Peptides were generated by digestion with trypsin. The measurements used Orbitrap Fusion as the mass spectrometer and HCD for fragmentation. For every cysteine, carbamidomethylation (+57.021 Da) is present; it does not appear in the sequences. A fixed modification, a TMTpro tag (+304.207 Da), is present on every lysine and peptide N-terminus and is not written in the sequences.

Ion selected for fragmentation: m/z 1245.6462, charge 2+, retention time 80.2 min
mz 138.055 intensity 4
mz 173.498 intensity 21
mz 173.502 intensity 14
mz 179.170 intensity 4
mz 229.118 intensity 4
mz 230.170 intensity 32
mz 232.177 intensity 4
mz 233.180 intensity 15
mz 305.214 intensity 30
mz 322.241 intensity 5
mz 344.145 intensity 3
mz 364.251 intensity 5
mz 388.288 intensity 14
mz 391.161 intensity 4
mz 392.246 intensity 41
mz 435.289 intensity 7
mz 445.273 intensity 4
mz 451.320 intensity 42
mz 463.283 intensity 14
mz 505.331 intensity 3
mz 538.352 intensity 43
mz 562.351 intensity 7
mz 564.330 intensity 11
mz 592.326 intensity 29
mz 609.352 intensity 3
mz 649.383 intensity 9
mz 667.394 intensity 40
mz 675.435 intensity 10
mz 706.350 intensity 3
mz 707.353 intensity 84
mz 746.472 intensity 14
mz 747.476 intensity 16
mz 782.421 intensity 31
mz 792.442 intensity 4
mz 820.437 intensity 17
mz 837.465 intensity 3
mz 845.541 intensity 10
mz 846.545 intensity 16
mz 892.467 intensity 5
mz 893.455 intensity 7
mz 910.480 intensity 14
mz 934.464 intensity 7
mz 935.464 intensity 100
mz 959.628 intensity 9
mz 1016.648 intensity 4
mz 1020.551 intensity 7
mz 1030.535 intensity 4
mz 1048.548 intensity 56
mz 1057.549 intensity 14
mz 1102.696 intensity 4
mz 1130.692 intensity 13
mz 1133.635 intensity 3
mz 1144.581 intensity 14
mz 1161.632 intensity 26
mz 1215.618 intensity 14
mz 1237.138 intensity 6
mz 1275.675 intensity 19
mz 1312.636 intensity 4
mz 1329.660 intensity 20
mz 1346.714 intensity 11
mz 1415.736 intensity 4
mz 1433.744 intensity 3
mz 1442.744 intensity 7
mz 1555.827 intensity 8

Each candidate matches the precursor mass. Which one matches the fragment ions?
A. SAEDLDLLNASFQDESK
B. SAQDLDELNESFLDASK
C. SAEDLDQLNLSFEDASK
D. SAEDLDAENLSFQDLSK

Answer: A, SAEDLDLLNASFQDESK.

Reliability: 99%
Identified fragments:
229.118 → int DL
305.214 → intact tag
344.145 → int DLD
364.251 → a1
391.161 → int FQD
392.246 → b1
435.289 → a2
445.273 → b2-H2O
451.320 → y1
463.283 → b2
538.352 → y2
564.330 → a3
592.326 → b3
649.383 → y3-H2O
667.394 → y3
707.353 → b4
782.421 → y4
792.442 → a5
820.437 → b5
892.467 → y13 2+
893.455 → y5-NH3
910.480 → y5
935.464 → b6
1020.551 → a7
1030.535 → b7-H2O
1048.548 → b7
1057.549 → y6
1133.635 → a8
1144.581 → y7
1161.632 → b8
1215.618 → y8
1237.138 → p-NH3 2+
1275.675 → b9
1312.636 → y9-NH3
1329.660 → y9
1346.714 → b10
1415.736 → b11-H2O
1433.744 → b11
1442.744 → y10
1555.827 → y11